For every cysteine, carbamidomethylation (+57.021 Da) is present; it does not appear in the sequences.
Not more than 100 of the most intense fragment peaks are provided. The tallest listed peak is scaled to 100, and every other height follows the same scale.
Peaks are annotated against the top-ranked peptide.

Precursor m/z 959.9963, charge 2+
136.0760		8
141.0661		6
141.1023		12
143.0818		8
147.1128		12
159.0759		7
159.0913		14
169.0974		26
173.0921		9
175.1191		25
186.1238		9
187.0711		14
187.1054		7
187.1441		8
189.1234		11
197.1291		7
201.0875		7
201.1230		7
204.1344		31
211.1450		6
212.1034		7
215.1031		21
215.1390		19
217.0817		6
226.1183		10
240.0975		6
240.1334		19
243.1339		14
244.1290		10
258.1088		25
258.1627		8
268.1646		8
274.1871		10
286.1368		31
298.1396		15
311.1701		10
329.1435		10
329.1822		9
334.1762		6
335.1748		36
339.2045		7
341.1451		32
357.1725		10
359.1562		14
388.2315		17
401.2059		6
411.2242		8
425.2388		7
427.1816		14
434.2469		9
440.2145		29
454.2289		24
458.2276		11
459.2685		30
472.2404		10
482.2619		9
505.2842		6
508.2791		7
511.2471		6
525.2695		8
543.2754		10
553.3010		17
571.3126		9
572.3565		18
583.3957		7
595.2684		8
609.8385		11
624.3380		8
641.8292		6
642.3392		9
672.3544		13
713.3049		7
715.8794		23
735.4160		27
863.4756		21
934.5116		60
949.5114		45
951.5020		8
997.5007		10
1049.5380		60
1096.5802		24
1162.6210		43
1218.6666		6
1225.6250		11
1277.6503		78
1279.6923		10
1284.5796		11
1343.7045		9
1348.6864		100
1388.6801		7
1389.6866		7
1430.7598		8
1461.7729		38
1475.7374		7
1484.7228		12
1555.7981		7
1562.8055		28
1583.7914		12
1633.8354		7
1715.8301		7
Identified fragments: 175.1191 (y1 +R), 274.1871 (y2 +V), 388.2315 (y3 +N), 459.2685 (y4 +A), 572.3565 (y5 +L), 735.4160 (y6 +Y), 863.4756 (y7 +Q), 934.5116 (y8 +A), 1049.5380 (y9 +D), 525.2695 (y9++), 1162.6210 (y10 +L), 1277.6503 (y11 +D), 1348.6864 (y12 +A), 1461.7729 (y13 +L), 1562.8055 (y14 +T), 215.1031 (b2 +VD), 286.1368 (b3 +A), 357.1725 (b4 +A), 458.2276 (b5 +T), 571.3126 (b6 +L), 642.3392 (b7 +A), 440.2145 (b5-H2O), 553.3010 (b6-H2O), 624.3380 (b7-H2O), 187.1054 (a2), 329.1822 (a4), 143.0818 (internal AA), 159.0759 (internal DA-CO), 173.0921 (internal AT), 187.0711 (internal DA), 187.1441 (internal TL-CO), 197.1291 (internal TL-H2O), 215.1390 (internal TL), 226.1183 (internal AAT-H2O), 244.1290 (internal AAT), 258.1088 (internal DAA), 359.1562 (internal DAAT), 401.2059 (internal TLAD), 136.0760 (imm Y)
ID: VDAATLADLDAQYLANVR
Estimated probability: 99%
Mods: none; Precursor mass error: -0.8 ppm; Bond coverage: 16 of 17; Observed mass: 1917.978 Da

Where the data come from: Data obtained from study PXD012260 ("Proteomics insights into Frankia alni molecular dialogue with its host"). Species of origin: Frankia alni ACN14a. Sample conditions: strain: ACN14a. Protein cleavage by trypsin. Instrument for these spectra: Q Exactive.